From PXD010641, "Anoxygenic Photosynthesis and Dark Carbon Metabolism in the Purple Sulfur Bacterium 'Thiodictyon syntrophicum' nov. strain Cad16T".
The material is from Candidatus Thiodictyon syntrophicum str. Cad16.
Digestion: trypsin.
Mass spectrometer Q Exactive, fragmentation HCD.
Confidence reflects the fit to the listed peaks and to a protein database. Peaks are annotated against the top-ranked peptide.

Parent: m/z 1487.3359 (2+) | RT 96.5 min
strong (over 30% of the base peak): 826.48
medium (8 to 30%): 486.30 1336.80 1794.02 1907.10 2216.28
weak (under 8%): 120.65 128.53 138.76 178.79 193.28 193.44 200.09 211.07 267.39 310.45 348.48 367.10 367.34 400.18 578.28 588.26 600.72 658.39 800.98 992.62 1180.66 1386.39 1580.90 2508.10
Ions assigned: {"400.18": "internal PTNS", "486.30": "y4", "588.26": "internal PTNSTS", "658.39": "y6", "826.48": "y8", "1180.66": "b12", "1336.80": "y13", "1794.02": "y18", "1907.10": "y19", "2216.28": "y22"}
Peptide call: AVPTNSTSPLVLITGADGINLIPAATPLTR
Chance of being right: 60%
Precursor neutral mass: 2972.657 Da